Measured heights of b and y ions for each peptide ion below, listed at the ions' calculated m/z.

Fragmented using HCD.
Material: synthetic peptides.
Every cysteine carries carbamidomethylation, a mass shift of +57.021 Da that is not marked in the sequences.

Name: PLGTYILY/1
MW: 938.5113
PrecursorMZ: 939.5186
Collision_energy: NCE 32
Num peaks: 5
211.1441 28 b2
268.1656 56 b3
369.2133 63 b4
532.2766 100 b5
645.3607 54 b6

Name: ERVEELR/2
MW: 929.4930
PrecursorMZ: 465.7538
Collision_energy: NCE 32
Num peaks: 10
175.1190 82 y1
286.1510 8 b2
288.2030 100 y2
401.2325 47 y6^2
417.2456 16 y3
514.2620 37 b4
546.2882 31 y4
643.3046 91 b5
645.3566 39 y5
756.3887 26 b6

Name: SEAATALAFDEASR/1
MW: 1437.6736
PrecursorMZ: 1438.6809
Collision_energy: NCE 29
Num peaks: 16
175.1190 17 y1
262.1510 3 y2
333.1881 26 y3
462.2307 100 y4
531.2409 4 b6
577.2576 7 y5
644.3250 8 b7
715.3621 6 b8
724.3260 3 y6
795.3632 6 y7
908.4472 5 y8
979.4843 5 y9
1080.5320 4 y10
1106.5000 4 b11
1177.5371 3 b12
1222.6062 30 y12

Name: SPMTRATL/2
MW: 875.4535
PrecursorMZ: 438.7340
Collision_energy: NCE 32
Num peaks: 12
132.1019 6 y1
185.0921 12 b2
233.1496 2 y2
287.1443 1 b5^2
395.2180 36 y7^2
460.2878 5 y4
561.3355 53 y5
573.2814 2 b5
644.3185 2 b6
692.3760 100 y6
745.3661 3 b7
789.4287 12 y7